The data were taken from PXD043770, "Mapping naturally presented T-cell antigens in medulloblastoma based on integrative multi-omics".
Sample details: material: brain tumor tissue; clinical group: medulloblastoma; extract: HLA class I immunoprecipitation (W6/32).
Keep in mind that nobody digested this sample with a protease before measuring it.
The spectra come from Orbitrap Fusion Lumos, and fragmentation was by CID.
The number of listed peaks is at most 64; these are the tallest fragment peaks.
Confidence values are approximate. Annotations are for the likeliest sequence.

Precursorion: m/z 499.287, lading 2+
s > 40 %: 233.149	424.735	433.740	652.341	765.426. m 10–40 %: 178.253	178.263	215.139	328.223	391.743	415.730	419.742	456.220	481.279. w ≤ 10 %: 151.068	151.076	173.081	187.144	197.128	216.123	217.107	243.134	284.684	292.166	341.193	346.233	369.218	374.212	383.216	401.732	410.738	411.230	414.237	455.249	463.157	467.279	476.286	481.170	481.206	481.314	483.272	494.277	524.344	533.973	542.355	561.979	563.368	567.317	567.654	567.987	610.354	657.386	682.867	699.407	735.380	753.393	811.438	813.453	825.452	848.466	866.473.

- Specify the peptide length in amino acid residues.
  Number of residues: 9.

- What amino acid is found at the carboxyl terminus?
  Leucine or isoleucine, i.e. L/I.

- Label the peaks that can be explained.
  765.426 (b(7)), 433.740 (b(8)^2), 424.735 (b(8)-H2O^2), 233.149 (y(2)), 652.341 (b(6)), 456.220 (b(4)), 328.223 (y(3)-H2O), 215.139 (y(2)-H2O), 866.473 (b(8)), 524.344 (y(5)-H2O), 346.233 (y(3)), 383.216 (b(7)^2), 848.466 (b(8)-H2O), 542.355 (y(5)), 341.193 (b(3)), 374.212 (b(7)-H2O^2), 657.386 (y(6)), 197.128 (int. PV)

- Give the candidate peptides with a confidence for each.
  SPRDPVLTL (almost certain)

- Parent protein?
  Ankyrin repeat and LEM domain-containing protein 2 (ANKLE2, Q86XL3), residues 512 to 520.

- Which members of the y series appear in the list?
  y2, y3, y5 and y6.

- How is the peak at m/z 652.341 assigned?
  The ion b(6) gives the peak at m/z 652.341; it corresponds to the first 6 residues (SPRDPV), charge 1+.

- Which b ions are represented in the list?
  b3, b4, b6, b7 and b8.